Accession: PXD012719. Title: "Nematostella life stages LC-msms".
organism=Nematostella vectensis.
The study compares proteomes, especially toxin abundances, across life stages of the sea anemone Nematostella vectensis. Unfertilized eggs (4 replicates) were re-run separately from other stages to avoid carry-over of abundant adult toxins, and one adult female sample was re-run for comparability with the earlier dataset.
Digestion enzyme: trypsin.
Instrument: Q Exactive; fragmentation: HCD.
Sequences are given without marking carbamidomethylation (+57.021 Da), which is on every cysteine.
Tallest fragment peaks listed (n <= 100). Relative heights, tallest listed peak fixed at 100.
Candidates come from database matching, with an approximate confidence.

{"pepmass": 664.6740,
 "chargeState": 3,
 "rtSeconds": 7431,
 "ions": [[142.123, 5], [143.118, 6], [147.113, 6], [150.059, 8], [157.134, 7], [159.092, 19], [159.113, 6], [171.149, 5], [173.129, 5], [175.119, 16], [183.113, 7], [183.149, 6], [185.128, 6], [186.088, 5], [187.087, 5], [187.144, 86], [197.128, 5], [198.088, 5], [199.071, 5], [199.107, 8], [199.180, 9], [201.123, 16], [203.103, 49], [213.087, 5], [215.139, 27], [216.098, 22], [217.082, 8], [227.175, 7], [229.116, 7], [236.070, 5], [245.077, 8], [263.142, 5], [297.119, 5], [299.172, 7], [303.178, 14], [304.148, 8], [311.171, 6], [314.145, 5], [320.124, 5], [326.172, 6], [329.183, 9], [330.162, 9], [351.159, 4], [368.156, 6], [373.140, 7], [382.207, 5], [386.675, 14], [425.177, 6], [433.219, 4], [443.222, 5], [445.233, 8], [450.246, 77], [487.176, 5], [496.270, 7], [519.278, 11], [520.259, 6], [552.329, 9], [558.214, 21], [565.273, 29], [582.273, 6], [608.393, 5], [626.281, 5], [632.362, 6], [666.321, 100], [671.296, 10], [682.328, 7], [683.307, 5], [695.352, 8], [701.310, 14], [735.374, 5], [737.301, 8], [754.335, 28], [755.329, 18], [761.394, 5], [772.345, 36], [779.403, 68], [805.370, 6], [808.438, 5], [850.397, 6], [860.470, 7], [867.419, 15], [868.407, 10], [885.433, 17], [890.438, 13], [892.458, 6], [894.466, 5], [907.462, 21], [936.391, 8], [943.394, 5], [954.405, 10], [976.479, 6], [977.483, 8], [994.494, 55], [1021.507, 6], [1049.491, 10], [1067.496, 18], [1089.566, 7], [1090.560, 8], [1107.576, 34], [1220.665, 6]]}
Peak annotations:
157.134 internal AI-CO
173.129 internal LS-CO
175.119 y1
183.113 internal LS-H2O
185.128 internal AI
186.088 internal NA
187.144 a2
197.128 b2-H2O
198.088 internal SQ-H2O
199.071 internal TD-H2O
199.180 internal IL-CO
201.123 internal LS
215.139 b2
216.098 internal SQ
217.082 internal TD
227.175 internal IL
229.116 internal ID
245.077 internal DE
299.172 internal NAI
303.178 y3
311.171 internal LSQ-H2O
314.145 internal QNA
320.124 internal DFG
329.183 internal LSQ
330.162 b3
433.219 y4-NH3
445.233 y8-H2O++
450.246 y4
487.176 internal DEQN
565.273 y5
666.321 y6
701.310 b6
754.335 b7-H2O
761.394 y7-H2O
772.345 b7
779.403 y7
867.419 b8-H2O
868.407 b8-NH3
885.433 b8
890.438 y8-NH3
907.462 y8
976.479 y9-H2O
994.494 y9
1089.566 y10-H2O
1090.560 y10-NH3
1107.576 y10
1220.665 y11
Likeliest peptide: TIDEQNAILSQLTDFGAR
Confidence: almost certain
Competing matches: n/a
PTMs: none; Calculated monoisotopic mass: 1990.9960 Da; Intensity explained: 67%; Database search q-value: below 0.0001; Protein match: Macrophage mannose receptor 1-like (NEMVEDRAFT_v1g196785, A7RGD7); Position in protein: 354-371; Order not shown by the fragments: T1-I2, E4-N6, G16-A17